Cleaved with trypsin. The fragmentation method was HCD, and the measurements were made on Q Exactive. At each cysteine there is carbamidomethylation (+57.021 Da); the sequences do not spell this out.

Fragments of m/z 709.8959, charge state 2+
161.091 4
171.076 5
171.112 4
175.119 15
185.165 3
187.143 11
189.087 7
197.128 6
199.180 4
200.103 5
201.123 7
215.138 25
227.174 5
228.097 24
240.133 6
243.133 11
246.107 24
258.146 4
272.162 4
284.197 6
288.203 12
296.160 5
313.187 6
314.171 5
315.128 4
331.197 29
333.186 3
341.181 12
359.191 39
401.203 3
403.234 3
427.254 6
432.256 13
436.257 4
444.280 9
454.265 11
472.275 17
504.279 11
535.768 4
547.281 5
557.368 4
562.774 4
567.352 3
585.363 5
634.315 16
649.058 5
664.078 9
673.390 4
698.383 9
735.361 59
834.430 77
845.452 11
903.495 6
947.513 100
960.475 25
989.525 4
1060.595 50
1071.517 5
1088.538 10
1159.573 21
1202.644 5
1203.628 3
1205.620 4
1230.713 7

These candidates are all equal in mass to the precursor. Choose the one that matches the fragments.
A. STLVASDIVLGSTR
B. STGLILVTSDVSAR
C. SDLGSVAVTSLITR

STGLILVTSDVSAR, labeled B.

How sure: very strong
What each peak is: a2 at 161.09, b2-H2O at 171.08, internal GL at 171.11, y1 at 175.12, b2 at 189.09, internal LI-CO at 199.18, internal VT at 201.12, internal LI at 227.17, b3-H2O at 228.10, internal VSA-H2O at 240.13, b3 at 246.11, internal VSA at 258.15, internal TGL at 272.16, internal GLI at 284.20, a4 at 331.20, y3 at 333.19, b4-H2O at 341.18, b4 at 359.19, y4 at 432.26, a5 at 444.28, b5-H2O at 454.27, b5 at 472.28, y5 at 547.28, a6 at 557.37, b6-H2O at 567.35, b6 at 585.36, y6 at 634.32, y7 at 735.36, y8 at 834.43, y9 at 947.51, y10 at 1060.60, y12 at 1230.71